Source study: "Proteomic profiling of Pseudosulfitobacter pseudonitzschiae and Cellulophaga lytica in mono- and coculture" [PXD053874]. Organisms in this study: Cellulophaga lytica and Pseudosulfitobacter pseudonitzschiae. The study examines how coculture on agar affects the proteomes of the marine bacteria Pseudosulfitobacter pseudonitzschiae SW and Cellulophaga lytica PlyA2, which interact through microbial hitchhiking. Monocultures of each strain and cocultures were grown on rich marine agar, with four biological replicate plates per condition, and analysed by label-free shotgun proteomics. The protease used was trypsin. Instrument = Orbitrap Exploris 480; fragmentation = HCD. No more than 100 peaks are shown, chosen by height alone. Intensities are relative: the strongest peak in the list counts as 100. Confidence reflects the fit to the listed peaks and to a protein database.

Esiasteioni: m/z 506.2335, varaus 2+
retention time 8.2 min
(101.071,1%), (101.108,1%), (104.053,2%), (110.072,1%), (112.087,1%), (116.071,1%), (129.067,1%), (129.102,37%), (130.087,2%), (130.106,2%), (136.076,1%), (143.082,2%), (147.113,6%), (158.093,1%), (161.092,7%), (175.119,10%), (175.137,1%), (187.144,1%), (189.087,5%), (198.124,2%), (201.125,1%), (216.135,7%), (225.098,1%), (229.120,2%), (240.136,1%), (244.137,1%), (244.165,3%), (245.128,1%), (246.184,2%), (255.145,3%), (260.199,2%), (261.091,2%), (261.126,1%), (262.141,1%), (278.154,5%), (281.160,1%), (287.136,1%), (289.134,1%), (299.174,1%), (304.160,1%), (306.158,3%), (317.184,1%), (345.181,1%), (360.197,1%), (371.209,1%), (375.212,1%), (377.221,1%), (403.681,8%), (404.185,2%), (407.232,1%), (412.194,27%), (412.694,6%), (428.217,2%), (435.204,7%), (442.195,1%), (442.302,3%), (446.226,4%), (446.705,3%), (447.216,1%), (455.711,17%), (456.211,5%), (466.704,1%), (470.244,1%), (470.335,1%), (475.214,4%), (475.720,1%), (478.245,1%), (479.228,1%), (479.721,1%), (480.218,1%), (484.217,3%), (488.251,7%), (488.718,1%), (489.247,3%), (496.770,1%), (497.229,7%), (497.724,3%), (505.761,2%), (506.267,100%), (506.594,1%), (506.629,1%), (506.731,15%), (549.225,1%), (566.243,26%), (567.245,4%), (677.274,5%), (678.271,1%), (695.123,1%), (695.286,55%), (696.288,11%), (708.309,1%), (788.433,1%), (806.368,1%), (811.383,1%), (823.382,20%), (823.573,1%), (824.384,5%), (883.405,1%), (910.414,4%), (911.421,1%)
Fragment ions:
175.119  y1
304.160  y2
435.204  y3
566.243  y4
695.286  y5
823.382  y6
412.194  y6²⁺
910.414  y7
455.711  y7²⁺
189.087  b2
317.184  b3
446.226  b4
289.134  b5²⁺
708.309  b6
158.093  y1-NH3
287.136  y2-NH3
677.274  y5-H2O
403.681  y6-NH3²⁺
446.705  y7-H2O²⁺
299.174  b3-H2O
428.217  b4-H2O
161.092  a2
497.229  prec-H2O²⁺
497.724  prec-NH3²⁺
198.124  int(SK-H2O)
216.135  int(SK)
261.091  int(EM)
101.108  imm(K)
104.053  imm(M)
112.087  imm(R-NH3)
404.185  y6-NH3²⁺ iso1
412.694  y6²⁺ iso1
456.211  y7²⁺ iso1
567.245  y4 iso1
678.271  y5-H2O iso1
696.288  y5 iso1
824.384  y6 iso1
911.421  y7 iso1
Call: TSKEMMER - very high
Molecular formula: C39H70N12O15S2; Cleavages seen: 7 of 7; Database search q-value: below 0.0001; From protein: Aspartate--tRNA ligase (aspS, F0RAR2); Position in protein: 55-62; Taxon: Cellulophaga lytica